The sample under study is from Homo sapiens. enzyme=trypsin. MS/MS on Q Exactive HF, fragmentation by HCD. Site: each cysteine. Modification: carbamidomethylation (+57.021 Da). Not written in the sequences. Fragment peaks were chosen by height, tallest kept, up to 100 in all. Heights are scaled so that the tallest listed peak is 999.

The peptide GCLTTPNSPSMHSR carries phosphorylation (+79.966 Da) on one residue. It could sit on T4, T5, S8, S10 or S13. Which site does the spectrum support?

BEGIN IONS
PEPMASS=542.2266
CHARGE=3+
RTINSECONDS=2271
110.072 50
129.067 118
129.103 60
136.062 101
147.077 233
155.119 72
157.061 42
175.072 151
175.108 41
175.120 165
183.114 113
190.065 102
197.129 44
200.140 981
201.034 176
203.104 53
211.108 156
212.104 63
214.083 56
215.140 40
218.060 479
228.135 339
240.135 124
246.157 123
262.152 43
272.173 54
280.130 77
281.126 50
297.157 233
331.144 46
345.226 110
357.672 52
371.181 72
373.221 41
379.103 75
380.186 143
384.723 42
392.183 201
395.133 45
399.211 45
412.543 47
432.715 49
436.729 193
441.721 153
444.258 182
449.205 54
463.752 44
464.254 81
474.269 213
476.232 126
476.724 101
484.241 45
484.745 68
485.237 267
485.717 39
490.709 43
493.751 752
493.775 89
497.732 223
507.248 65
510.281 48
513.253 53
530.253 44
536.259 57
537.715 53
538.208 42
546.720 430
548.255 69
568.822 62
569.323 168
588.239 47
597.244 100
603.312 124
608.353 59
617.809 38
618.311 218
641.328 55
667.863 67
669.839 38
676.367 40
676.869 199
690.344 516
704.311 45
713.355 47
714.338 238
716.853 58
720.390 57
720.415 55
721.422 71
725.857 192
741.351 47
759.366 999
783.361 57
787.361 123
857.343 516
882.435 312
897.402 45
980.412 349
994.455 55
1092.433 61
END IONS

Localization to S8 is in line with y6^2+ at 357.672 and y6 at 714.338; localization to S10 is not. Agreement with y9^2+ at 546.720 and y9 at 1092.433 is found for S8 but not for T5. y9^2+ at 546.720, y10^2+ at 597.244 and y9 at 1092.433 will fit S8 but will not fit T4. It sits on S8: GCLTTPNS[+79.9663]PSMHSR.

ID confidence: 99%
Explained peaks:
175.12	y1 +R
262.15	y2 +S
399.21	y3 +H
530.25	y4 +M
714.34	y6 +PS
357.67	y6^2+
1092.43	y9 +PNS[+79.9663]
546.72	y9^2+
597.24	y10^2+ +T
704.31	y12^2+ +LT
218.06	b2 +GC
331.14	b3 +L
783.36	y7-H3PO4
392.18	y7-H3PO4^2+
897.40	y8-H3PO4
449.21	y8-H3PO4^2+
994.46	y9-H3PO4
497.73	y9-H3PO4^2+
537.72	y9-H2O^2+
538.21	y9-NH3^2+
548.26	y10-H3PO4^2+
588.24	y10-H2O^2+
190.07	a2
110.07	immonium H